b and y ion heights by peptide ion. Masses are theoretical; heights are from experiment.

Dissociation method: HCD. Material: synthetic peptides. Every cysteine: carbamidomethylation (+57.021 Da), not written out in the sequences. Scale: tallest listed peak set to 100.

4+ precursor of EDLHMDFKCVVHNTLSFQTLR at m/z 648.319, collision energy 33
175.119 <23> y1
245.077 <7> b2
288.203 <4> y2
332.692 <4> y5²⁺
389.251 <32> y3
495.220 <9> b4
504.564 <3> b12³⁺
517.309 <33> y4
542.578 <4> b13³⁺
608.825 <8> y10²⁺
664.378 <37> y5
741.287 <27> b6
745.038 <4> y18³⁺
751.410 <100> y6
756.342 <3> b12²⁺
787.909 <17> y13²⁺
863.887 <4> b14²⁺
864.494 <26> y7
888.356 <8> b7
965.541 <20> y8
1079.584 <12> y9

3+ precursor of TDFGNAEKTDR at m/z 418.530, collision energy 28
175.119 <14> y1
196.100 <1> y3²⁺
217.082 <33> b2
260.148 <1> y4²⁺
290.146 <3> y2
324.669 <1> y5²⁺
360.188 <7> y6²⁺
364.150 <1> b3
391.194 <13> y3
417.209 <15> y7²⁺
421.172 <1> b4
445.720 <58> y8²⁺
519.254 <100> y9²⁺
535.215 <1> b5
576.768 <35> y10²⁺
606.252 <1> b6
648.331 <8> y5
719.368 <7> y6
833.411 <3> y7
863.389 <1> b8
890.433 <6> y8

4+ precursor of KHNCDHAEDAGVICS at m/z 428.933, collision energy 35
106.050 <28> y1
266.081 <25> y2
266.161 <4> b2
331.472 <1> b8³⁺
369.814 <3> b9³⁺
379.165 <1> y3
380.204 <1> b3
393.493 <1> b10³⁺
396.664 <6> b6²⁺
432.182 <8> b7²⁺
483.218 <1> b13³⁺
496.704 <10> b8²⁺
554.217 <37> b9²⁺
589.736 <19> b10²⁺
618.247 <100> b11²⁺
655.262 <2> b5
667.781 <16> b12²⁺
792.321 <2> b6
863.358 <1> b7
992.400 <1> b8
1235.486 <2> b11

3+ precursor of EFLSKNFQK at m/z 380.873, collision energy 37
147.113 <100> y1
275.171 <15> y2
332.692 <5> y5²⁺
376.208 <11> y6²⁺
422.240 <22> y3
536.283 <43> y4
664.378 <6> y5
751.410 <15> y6

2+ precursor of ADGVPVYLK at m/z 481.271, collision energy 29
147.113 <3> y1
187.071 <15> b2
244.093 <28> b3
260.197 <4> y2
310.194 <7> y5²⁺
343.161 <5> b4
423.260 <12> y3
522.329 <2> y4
619.381 <100> y5
718.450 <2> y6
775.471 <22> y7
890.498 <6> y8

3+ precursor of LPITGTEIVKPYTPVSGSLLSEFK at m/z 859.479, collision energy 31
147.113 <9> y1
211.144 <100> b2
294.181 <35> y2
324.228 <22> b3
423.224 <6> y3
425.276 <18> b4
482.297 <5> b5
510.256 <17> y4
575.348 <3> b11²⁺
582.319 <36> y11²⁺
623.340 <10> y5
632.843 <11> y12²⁺
656.879 <3> b12²⁺
707.403 <4> b13²⁺
712.388 <25> b7
736.424 <4> y6
762.901 <12> y14²⁺
805.464 <3> b15²⁺
823.456 <4> y7
825.472 <15> b8
826.948 <18> y15²⁺
848.980 <1> b16²⁺
876.483 <6> y16²⁺
877.490 <2> b17²⁺
880.477 <14> y8
921.006 <1> b18²⁺
924.540 <18> b9
933.025 <3> y17²⁺
967.509 <36> y9
977.548 <2> b19²⁺
997.546 <6> y18²⁺
1048.070 <4> y19²⁺
1052.635 <5> b10
1066.578 <9> y10
1076.580 <20> y20²⁺
1127.104 <39> y21²⁺
1163.631 <70> y11
1183.646 <19> y22²⁺
1232.173 <5> y23²⁺
1264.678 <13> y12
1413.799 <4> b13
1427.742 <4> y13
1524.794 <41> y14
1652.889 <5> y15
1751.958 <2> y16

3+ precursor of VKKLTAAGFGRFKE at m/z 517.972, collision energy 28
148.060 <10> y1
228.171 <16> b2
276.155 <1> y2
321.221 <1> b6²⁺
356.266 <3> b3
356.739 <4> b7²⁺
385.250 <1> b8²⁺
392.211 <5> y6²⁺
420.722 <7> y7²⁺
423.224 <1> y3
456.240 <8> y8²⁺
458.784 <2> b9²⁺
469.350 <3> b4
491.759 <6> y9²⁺
542.283 <16> y10²⁺
565.346 <1> b11²⁺
570.397 <1> b5
579.325 <1> y4
598.825 <28> y11²⁺
636.346 <10> y5
638.880 <1> b12²⁺
641.434 <2> b6
662.872 <100> y12²⁺
702.927 <8> b13²⁺
712.472 <3> b7
726.920 <12> y13²⁺
769.493 <2> b8
783.415 <4> y6
840.436 <10> y7
911.473 <4> y8
982.510 <3> y9
1083.558 <3> y10
1196.642 <1> y11

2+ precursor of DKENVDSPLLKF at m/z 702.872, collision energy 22
166.086 <8> y1
244.129 <29> b2
294.181 <84> y2
373.172 <25> b3
407.265 <19> y3
443.201 <4> b8²⁺
487.215 <10> b4
499.743 <3> b9²⁺
520.349 <3> y4
556.285 <6> b10²⁺
586.283 <35> b5
617.402 <19> y5
620.333 <46> b11²⁺
645.359 <47> y11²⁺
701.310 <70> b6
704.434 <61> y6
788.342 <17> b7
819.461 <47> y7
918.529 <11> y8
998.479 <32> b9
1032.572 <25> y9
1111.563 <100> b10
1161.615 <33> y10
1239.658 <3> b11

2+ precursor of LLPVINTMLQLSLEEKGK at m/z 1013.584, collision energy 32
204.134 <10> y2
227.175 <21> b2
324.228 <36> b3
332.229 <11> y3
423.297 <13> b4
461.272 <14> y4
590.314 <13> y5
790.430 <26> y7
802.440 <21> y14²⁺
900.500 <100> y16²⁺
903.515 <15> y8
1031.573 <27> y9
1144.657 <27> y10
1275.698 <15> y11
1376.745 <21> y12
1490.788 <39> y13
1603.872 <17> y14

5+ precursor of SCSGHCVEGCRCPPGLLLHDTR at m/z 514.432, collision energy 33
175.119 <26> y1
248.070 <25> b2
264.630 <60> y4²⁺
276.167 <100> y2
321.172 <29> y5²⁺
377.714 <12> y6²⁺
391.194 <31> y3
511.293 <11> y9²⁺
528.253 <88> y4
551.277 <18> y14³⁺
559.819 <7> y10²⁺
594.291 <26> y15³⁺
627.314 <16> y16³⁺
641.337 <62> y5
680.657 <12> y17³⁺
754.421 <18> y6
826.411 <11> y14²⁺
851.321 <12> b15²⁺
890.933 <12> y15²⁺

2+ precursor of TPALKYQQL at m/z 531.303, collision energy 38
132.102 <45> y1
199.108 <100> b2
260.160 <37> y2
270.145 <93> b3
383.229 <45> b4
388.219 <13> y3
401.727 <6> b7²⁺
480.779 <16> y8²⁺
511.324 <12> b5
551.282 <10> y4
674.387 <15> b6
679.377 <57> y5
792.461 <41> y6
802.446 <20> b7
863.499 <55> y7
960.551 <9> y8